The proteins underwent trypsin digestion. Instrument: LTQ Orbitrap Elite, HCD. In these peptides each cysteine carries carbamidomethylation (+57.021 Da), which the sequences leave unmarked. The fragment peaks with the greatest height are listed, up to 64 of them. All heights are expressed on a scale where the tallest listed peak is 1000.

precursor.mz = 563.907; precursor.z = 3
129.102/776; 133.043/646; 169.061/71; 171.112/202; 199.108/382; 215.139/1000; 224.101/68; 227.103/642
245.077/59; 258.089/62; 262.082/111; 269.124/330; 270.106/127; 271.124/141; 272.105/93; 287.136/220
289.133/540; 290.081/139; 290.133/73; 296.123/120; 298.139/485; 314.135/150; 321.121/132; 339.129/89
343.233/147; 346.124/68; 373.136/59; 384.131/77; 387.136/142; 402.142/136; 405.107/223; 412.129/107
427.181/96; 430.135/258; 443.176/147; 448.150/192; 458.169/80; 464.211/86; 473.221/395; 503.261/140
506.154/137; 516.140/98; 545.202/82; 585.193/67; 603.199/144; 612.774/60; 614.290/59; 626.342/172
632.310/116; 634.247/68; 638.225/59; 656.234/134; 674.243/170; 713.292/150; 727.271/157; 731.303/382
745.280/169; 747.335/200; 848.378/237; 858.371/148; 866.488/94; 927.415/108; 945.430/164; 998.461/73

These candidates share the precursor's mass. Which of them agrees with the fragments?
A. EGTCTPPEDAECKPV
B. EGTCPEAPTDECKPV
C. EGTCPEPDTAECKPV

(B)

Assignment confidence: 0.99
Annotated peaks:
- y2, 215.14
- y3, 343.23
- y4, 503.26
- y5, 632.31
- y6, 747.34
- y7, 848.38
- y8, 945.43
- y8(2+), 473.22
- b4, 448.15
- b5, 545.20
- b6, 674.24
- b7, 745.28
- y5-H2O, 614.29
- y8-H2O, 927.42
- y8-H2O(2+), 464.21
- y9-H2O, 998.46
- y11-H2O(2+), 612.77
- b2-H2O, 169.06
- b3-H2O, 270.11
- b4-H2O, 430.14
- b6-H2O, 656.23
- b7-H2O, 727.27
- PTD-H2O internal, 296.12
- PEA internal, 298.14
- PTD internal, 314.14
- TDE internal, 346.12
- DEC internal, 405.11
- PTDE internal, 443.18
- CPEA internal, 458.17
- TDEC internal, 506.15
- PTDECK internal, 731.30
- C(cam) immonium, 133.04